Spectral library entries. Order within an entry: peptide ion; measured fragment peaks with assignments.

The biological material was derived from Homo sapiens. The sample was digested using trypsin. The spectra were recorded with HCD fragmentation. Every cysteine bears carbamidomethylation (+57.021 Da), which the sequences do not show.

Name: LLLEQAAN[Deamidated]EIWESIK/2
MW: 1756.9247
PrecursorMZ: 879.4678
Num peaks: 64
147.11 12 y1
177.10 7
199.18 41 a2
215.14 10 LE-CO internal
223.11 7
227.18 71 b2
240.10 10 EQ-H2O internal
243.13 32 LE internal
258.11 7 EQ internal
260.20 6 y2
295.24 8
298.21 7
311.14 13
319.14 12
340.26 23 b3
347.23 31 y3
356.22 15 LLE internal
371.19 23 LEQ internal
409.24 9
441.31 8 a4
442.23 8 LEQA internal
469.30 19 b4
476.27 28 y4
480.28 8
484.22 14
484.28 9 LLEQ internal
501.25 8 y8-H2O^2
513.27 7
555.31 14
597.36 14 b5
615.26 9
623.38 6
626.35 11
632.29 19
633.28 8
636.32 8 y11-H2O^2
644.28 8
662.35 45 y5
668.40 20 b6
672.28 10
717.39 13
739.43 15 b7
766.39 6 y13^2
775.43 32 y6
870.45 9
903.49 9
904.48 26 y7
983.99 9
984.50 12
990.52 13
994.98 100
1019.50 94 y8
1051.53 9
1090.54 95 y9
1095.04 16
1096.58 6 b10
1137.59 7
1161.58 65 y10
1191.50 17
1251.63 14
1272.61 24 y11-NH3
1289.64 21 y11
1418.68 14 y12
1447.75 8
Chance of being right: 99%